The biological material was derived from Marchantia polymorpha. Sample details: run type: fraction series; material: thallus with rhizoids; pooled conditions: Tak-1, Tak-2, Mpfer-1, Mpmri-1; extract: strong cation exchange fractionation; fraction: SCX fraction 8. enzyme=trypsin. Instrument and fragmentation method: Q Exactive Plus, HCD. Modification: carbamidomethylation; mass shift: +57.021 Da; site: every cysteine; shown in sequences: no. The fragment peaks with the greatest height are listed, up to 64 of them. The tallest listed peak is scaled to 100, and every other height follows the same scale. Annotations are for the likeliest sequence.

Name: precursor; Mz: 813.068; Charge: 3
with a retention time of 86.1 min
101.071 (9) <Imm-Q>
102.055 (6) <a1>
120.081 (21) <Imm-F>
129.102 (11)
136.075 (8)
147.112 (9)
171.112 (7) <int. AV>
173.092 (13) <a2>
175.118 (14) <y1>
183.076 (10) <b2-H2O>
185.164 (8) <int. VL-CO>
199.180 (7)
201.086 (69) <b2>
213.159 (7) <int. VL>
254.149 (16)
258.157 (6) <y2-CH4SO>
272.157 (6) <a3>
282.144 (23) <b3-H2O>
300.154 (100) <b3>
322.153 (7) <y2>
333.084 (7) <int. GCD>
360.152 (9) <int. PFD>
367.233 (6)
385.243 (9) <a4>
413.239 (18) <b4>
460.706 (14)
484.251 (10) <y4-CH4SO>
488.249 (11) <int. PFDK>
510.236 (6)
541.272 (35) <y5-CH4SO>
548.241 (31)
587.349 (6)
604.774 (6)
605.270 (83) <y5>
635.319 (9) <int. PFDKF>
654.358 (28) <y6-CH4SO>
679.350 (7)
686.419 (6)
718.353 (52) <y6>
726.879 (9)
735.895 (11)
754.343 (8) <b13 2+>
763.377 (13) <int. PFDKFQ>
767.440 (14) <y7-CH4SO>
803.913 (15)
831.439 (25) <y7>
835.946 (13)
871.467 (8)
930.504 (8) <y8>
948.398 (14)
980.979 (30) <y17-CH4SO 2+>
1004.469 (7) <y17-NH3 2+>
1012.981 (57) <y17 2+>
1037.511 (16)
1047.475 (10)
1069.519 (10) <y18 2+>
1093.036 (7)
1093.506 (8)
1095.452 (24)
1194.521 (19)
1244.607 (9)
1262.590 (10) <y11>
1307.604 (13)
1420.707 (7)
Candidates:
#1 EAVLPFDKFQGCDVILGPEM(ox)R, probability 99%
Formula: C108H169N27O33S2
Bond coverage: 10 of 20
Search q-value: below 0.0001
Measured neutral mass: 2436.182 Da
Stretches of unproven order: E1-A2, P5-Q10, G11-D13, G17-E19